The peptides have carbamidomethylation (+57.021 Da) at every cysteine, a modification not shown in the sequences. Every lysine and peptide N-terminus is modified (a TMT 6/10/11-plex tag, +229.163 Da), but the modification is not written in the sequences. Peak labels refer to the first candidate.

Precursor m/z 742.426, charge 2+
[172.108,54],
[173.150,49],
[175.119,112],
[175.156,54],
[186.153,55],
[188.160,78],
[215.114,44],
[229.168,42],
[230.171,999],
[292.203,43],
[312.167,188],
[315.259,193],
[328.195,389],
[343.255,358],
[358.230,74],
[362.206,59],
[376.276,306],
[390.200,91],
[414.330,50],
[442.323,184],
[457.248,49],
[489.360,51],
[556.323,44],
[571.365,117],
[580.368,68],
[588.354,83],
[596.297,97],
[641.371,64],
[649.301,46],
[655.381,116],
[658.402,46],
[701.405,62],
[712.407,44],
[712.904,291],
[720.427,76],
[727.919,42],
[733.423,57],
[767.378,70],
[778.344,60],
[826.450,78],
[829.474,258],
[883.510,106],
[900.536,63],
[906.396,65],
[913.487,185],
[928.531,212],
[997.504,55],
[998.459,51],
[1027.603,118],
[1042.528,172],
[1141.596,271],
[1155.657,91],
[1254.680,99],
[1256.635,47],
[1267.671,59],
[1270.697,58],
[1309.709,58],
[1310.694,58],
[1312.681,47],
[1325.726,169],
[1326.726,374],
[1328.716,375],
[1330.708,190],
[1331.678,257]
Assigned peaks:
y(1): 175.12
y(4): 457.25
y(5): 556.32
y(6): 655.38
y(6)^2: 328.20
y(7): 712.41
y(9): 826.45
y(10): 913.49
y(11): 1042.53
y(12): 1141.60
b(1): 343.26
b(2): 442.32
b(3): 571.37
b(4): 658.40
b(7): 829.47
b(8): 928.53
b(9): 1027.60
b(10): 1155.66
b(12): 1309.71
y(2)-17: 215.11
y(3)-17: 312.17
a(1): 315.26
a(2): 414.33
a(8): 900.54
precursor-18^2: 733.42
tag ion: 230.17
Best candidate: LVESGGGVVQPGR
Confidence in the match: 99%
Lower-ranked matches: none
PTMs: only the fixed ones | Share of listed intensity explained: 53% | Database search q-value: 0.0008 | Peptide ends: one end was not made by the enzyme | Order not shown by the fragments: P11-G12

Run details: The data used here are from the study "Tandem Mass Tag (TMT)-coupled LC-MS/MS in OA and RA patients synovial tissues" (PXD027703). Organism of origin: Homo sapiens. Conditions of this sample: run type: fraction series; material: synovial tissue; mixed groups: rheumatoid arthritis pools and osteoarthritis pools; extract: high pH reversed-phase peptide fraction. Peptides were generated by digestion with trypsin. Instrument used: Q Exactive. Fragmentation used: HCD.